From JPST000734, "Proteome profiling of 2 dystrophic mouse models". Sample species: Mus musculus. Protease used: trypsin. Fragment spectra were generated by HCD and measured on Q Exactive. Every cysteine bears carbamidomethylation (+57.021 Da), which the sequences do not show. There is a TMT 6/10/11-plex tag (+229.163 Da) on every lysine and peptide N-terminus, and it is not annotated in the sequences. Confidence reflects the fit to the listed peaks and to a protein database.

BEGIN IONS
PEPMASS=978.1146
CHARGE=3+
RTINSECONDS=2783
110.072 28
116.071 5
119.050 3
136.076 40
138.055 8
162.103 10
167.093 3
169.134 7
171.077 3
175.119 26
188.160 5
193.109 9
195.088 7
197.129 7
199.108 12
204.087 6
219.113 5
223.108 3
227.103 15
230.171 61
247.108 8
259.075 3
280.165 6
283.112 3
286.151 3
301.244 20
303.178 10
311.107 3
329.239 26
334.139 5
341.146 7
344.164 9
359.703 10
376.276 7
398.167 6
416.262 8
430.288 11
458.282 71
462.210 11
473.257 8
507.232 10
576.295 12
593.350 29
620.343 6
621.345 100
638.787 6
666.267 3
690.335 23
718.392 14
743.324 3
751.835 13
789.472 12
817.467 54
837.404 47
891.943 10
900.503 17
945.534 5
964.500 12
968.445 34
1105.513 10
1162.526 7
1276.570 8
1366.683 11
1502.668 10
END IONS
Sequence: VEYPVM(ox)YSTDPENGHMFNCIQR
Confidence in the match: high
Also possible: none
Elemental formula: C124[13C]4H191N32[15N]O40S3
Precursor error: +0.9 ppm
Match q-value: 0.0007
Taxon: Mus musculus
Precursor neutral mass: 2931.322 Da
Peak assignments: 110.072: imm(H), 136.076: imm(Y), 167.093: int GH-CO, 169.134: int PV-CO, 175.119: y1, 195.088: int GH, 197.129: int PV, 199.108: int PE-CO, 227.103: int PE, 230.171: whole tag, 283.112: int M(ox)Y-CO, 286.151: y2-NH3, 301.244: a1, 303.178: y2, 311.107: int M(ox)Y, 329.239: b1, 341.146: int PEN, 344.164: int PVM(ox), 398.167: int PENG, 416.262: y3, 430.288: a2, 458.282: b2, 576.295: y4, 593.350: a3, 621.345: b3, 638.787: y10^2, 666.267: int PENGHM, 690.335: y5, 718.392: b4, 743.324: y12-NH3^2, 751.835: y12^2, 789.472: a5, 817.467: b5, 837.404: y6, 900.503: b6-CH4SO, 964.500: b6, 968.445: y7, 1105.513: y8, 1162.526: y9, 1276.570: y10, 1366.683: b10-CH4SO, 1502.668: y12